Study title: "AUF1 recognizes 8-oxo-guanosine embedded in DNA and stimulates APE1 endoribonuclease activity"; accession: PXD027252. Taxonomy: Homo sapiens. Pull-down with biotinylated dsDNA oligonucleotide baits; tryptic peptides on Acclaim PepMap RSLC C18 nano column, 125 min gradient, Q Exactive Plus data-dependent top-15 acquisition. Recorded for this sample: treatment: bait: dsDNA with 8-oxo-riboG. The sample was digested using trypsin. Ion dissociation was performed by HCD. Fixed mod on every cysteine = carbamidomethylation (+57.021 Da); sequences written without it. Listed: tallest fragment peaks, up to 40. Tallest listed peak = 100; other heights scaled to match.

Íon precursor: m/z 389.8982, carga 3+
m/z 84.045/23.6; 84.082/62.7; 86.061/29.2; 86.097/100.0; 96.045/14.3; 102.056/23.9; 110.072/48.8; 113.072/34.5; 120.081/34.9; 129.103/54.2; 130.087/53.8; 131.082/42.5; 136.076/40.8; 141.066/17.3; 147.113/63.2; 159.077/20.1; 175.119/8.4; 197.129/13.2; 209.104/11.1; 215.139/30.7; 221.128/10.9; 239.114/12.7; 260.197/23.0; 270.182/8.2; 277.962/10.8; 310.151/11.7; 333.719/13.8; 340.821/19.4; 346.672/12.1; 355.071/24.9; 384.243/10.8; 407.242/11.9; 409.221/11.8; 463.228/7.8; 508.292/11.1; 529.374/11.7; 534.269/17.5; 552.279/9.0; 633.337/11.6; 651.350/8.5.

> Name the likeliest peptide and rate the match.
GTEITHAVVIK
Chance of being right: 99%
Other candidates: none

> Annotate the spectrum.
y1+ (147.113), y2+ (260.197), y5+ (529.374), y6++ (333.719), y7++ (384.243), b2+ (159.077), y1-H2O+ (129.103), y1-NH3+ (130.087), b2-H2O+ (141.066), b7-H2O++ (346.672), a2+ (131.082), int IT-H2O (197.129), int HA (209.104), int IT (215.139), int TH (239.114), int AVV (270.182), int THA (310.151), int HAVV (407.242), int THAV (409.221), E-H2O immonium (84.045), K-NH3 immonium (84.082), L/I immonium (86.097), E immonium (102.056), H immonium (110.072)

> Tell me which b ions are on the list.
b2.

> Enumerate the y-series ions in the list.
y1, y2, y5, y6 and y7.

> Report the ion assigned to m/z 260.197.
Ion y2+ is the peak at m/z 260.197: the last 2 residues (IK), charge 1+.